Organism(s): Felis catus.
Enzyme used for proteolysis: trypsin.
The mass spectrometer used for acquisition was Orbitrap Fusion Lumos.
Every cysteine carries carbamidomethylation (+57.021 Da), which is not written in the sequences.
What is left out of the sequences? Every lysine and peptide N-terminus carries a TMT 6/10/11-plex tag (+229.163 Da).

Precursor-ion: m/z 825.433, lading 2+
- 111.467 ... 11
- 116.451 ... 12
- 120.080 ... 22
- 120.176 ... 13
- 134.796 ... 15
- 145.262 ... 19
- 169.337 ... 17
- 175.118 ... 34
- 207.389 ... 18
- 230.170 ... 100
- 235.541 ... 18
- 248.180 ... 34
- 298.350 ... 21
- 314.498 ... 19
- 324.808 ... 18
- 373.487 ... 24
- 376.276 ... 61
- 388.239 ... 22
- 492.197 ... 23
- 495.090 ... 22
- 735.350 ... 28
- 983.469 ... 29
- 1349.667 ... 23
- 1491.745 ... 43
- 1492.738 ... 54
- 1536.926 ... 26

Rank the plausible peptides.
ASSEMTFYQK (prob. 99%)

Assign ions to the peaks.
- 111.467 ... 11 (?)
- 116.451 ... 12 (?)
- 120.080 ... 22 (imm. F)
- 120.176 ... 13 (?)
- 134.796 ... 15 (?)
- 145.262 ... 19 (?)
- 169.337 ... 17 (?)
- 175.118 ... 34 (?)
- 207.389 ... 18 (?)
- 230.170 ... 100 (intact tag)
- 235.541 ... 18 (?)
- 248.180 ... 34 (?)
- 298.350 ... 21 (?)
- 314.498 ... 19 (?)
- 324.808 ... 18 (?)
- 373.487 ... 24 (?)
- 376.276 ... 61 (y(1))
- 388.239 ... 22 (b(2))
- 492.197 ... 23 (?)
- 495.090 ... 22 (?)
- 735.350 ... 28 (b(5))
- 983.469 ... 29 (b(7))
- 1349.667 ... 23 (y(9))
- 1491.745 ... 43 (?)
- 1492.738 ... 54 (?)
- 1536.926 ... 26 (?)

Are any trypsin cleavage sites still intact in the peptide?
None were missed.

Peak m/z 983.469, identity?
m/z 983.469, ion b(7), the first 7 residues (ASSEMTF), charge 1+.

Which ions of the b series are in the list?
b2, b5 and b7.